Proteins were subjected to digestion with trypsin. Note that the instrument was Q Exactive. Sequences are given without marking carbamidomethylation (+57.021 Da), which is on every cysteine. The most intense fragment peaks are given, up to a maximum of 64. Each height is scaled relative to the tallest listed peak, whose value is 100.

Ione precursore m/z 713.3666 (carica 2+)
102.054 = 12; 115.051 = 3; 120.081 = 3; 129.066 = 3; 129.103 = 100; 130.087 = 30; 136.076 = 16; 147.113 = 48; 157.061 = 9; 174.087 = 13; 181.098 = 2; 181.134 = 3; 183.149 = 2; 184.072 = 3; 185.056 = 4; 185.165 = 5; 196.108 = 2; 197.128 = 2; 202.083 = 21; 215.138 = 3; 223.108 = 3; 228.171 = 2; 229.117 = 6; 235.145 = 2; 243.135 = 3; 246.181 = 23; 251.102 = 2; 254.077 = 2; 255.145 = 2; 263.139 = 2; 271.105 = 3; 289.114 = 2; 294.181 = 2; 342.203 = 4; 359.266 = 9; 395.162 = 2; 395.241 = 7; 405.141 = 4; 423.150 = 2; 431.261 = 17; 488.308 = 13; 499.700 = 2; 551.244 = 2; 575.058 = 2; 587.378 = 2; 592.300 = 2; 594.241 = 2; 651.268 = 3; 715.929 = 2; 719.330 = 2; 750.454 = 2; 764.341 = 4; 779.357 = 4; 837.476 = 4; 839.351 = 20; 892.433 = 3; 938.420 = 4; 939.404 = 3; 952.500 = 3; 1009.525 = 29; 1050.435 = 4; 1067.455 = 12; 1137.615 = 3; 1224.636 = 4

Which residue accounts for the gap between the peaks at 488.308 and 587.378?
Between the peaks lies a gap of 99.070, matching valine (V), for which the residue mass is 99.068.

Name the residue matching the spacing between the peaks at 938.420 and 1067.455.
The two peaks differ by 129.035; this matches glutamate (E), residue mass 129.043.

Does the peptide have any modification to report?
No modifications to list.

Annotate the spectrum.
y1-H2O	129.103
y1	147.113
y1-NH3	130.087
y9	1009.525
y2	246.181
b2	202.083
b8	839.351
immonium Y	136.076
a2	174.087
y4	488.308
immonium E	102.054
b10	1067.455
y3	359.266
VE internal	229.117
b2-NH3	185.056
b9	938.420
y11	1224.636
b10-NH3	1050.435
y7	837.476
VEL internal	342.203
EL-CO internal	215.138
b2-H2O	184.072
b3-H2O	271.105
EL internal	243.135
y8	952.500
SY-CO internal	223.108
y10	1137.615
GDSY internal	423.150
SY internal	251.102
YV-CO internal	235.145
YV internal	263.139
b3	289.114
y2-H2O	228.171
y5	587.378

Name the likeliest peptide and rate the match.
NSSKGDSYVELVK
Confidence in the match: secure, 99%

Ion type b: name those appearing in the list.
b2, b3, b8, b9 and b10.